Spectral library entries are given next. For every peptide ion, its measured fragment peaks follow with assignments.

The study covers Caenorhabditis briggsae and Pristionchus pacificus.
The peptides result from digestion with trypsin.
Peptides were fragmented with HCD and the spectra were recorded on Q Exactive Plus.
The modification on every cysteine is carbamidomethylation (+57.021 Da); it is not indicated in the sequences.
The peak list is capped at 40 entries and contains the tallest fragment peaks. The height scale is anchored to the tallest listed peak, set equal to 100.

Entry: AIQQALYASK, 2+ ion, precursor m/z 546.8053
84.045 11 imm. Q-NH3
84.081 7 imm. K-NH3
86.097 48 imm. L/I
89.072 7
101.072 25 imm. Q
129.103 9 y1-H2O
136.076 20 imm. Y
145.097 8
147.113 9 y1
157.134 100 a2
173.092 11
183.077 5
185.129 40 b2
200.103 10 int. QA
230.113 7
234.145 11 y2
235.144 10
240.097 6
257.125 5 int. QQ
305.182 12 y3
311.136 9
313.188 8 b3
327.695 48
424.220 7 b4-NH3
437.723 5
445.741 28 y8-H2O 2+
468.245 17 y4
486.292 10
564.293 9
581.329 9 y5
652.367 16 y6
654.383 28
656.342 8
688.335 12
698.394 14
763.400 6 y7-NH3
780.425 15 y7
891.460 14 y8-NH3
894.456 6
908.485 19 y8
Posterior probability: 0.99

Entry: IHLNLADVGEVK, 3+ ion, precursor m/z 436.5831
110.072 9 imm. H
120.081 54
129.102 13 y1-H2O
130.087 9 y1-NH3
147.113 28 y1
166.062 6
187.072 26 int. AD
187.108 23 int. DV-CO
199.181 15
215.103 9 int. DV
227.175 6
233.165 32
246.181 45 y2
251.150 31 b2
266.161 7 y5 2+
272.124 6 int. DVG
273.674 10
282.187 20
286.140 13 int. ADV
296.186 7 b5 2+
309.193 6
337.182 6
357.213 7 y3-H2O
364.235 18 b3
393.188 8
401.167 22 int. DVGE
432.246 74 y4
478.278 79 b4
506.272 7
531.313 40 y5
563.367 19 a5
591.362 89 b5
609.305 8
610.312 18
644.397 13
646.341 100 y6
662.394 7 b6
717.379 11 y7
724.396 6
777.425 24 b7
Posterior probability: 0.99

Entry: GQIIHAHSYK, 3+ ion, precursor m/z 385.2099
84.045 20 imm. Q-NH3
84.082 43 imm. K-NH3
86.097 100 imm. L/I
101.071 13 imm. Q
102.055 12
110.072 68 imm. H
120.081 16
129.066 30
129.103 60 y1-H2O
130.086 23 y1-NH3
133.985 12
136.076 42 imm. Y
141.066 15
147.113 35 y1
152.034 12
159.113 16
167.056 31
169.061 49 b2-NH3
175.119 33
186.088 74 b2
197.129 11
199.181 26
223.108 12
251.151 17 int. IH
291.180 47
299.061 22
360.200 16
360.528 27
371.686 66 y6 2+
373.529 14
373.859 58
428.228 51 y7 2+
444.294 11
445.296 13
484.770 42 y8 2+
518.294 16
534.267 12 y4
540.288 34 y9-NH3 2+
605.303 33 y5
742.368 28 y6
Posterior probability: 0.99